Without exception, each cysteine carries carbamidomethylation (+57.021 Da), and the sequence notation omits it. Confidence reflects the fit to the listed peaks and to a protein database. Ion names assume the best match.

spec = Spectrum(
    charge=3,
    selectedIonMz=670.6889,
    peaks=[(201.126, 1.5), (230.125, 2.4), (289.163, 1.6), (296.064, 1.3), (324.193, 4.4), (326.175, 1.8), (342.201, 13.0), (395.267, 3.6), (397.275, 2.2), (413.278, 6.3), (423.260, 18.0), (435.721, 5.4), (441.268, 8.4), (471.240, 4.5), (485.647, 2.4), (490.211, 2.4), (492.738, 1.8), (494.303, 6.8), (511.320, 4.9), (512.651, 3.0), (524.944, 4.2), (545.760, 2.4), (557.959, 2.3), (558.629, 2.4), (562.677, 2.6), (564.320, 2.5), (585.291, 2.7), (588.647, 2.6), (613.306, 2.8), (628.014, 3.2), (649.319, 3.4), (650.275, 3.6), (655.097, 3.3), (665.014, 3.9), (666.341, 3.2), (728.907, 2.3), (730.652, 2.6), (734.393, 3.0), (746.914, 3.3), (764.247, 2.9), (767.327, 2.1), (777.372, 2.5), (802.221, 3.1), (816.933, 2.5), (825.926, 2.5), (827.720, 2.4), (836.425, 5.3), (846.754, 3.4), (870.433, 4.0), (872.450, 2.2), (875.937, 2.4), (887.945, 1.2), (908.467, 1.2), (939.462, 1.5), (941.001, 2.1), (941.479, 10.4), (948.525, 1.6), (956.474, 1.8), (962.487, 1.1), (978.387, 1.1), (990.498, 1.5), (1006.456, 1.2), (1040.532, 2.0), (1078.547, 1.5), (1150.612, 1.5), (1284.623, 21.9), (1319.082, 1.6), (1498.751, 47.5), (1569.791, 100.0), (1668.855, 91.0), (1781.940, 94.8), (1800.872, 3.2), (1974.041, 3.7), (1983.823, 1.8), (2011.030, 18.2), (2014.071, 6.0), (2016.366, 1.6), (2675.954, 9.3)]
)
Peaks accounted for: 289.16 (y2 +NR); 870.43 (y7); 435.72 (y7++); 941.48 (y8 +A); 471.24 (y8++); 1040.53 (y9 +V); 585.29 (y10++ +E); 1284.62 (y11 +D); 1498.75 (y12 +K[hydroxyisobutyryl]); 1569.79 (y13 +A); 1668.86 (y14 +V); 1781.94 (y15 +I); 941.00 (y16++ +V); 342.20 (b3 +EVI); 441.27 (b4 +V); 825.93 (y14-H2O++); 324.19 (b3-H2O); 423.26 (b4-H2O); 494.30 (b5-H2O); 201.13 (a2); 413.28 (a4); 665.01 (prec-NH3+++)
Plausible peptides:
- EVIVAK[hydroxyisobutyryl]DEVAHTLTENR [highly likely]
Mods: hydroxyisobutyrylation on K6; Chemical formula: C86H144N24O31; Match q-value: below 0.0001; From protein: RAC-alpha serine/threonine-protein kinase (Akt1, P31750); Protein positions: 184-200; Species: Mus musculus

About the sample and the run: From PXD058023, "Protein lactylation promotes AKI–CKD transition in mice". Species sampled: Mus musculus. Sample details: material: kidney. Digestion enzyme: trypsin. Instrument used: timsTOF Pro. Fragment m/z values are singly charged equivalents where a charge could be assigned, and as recorded otherwise.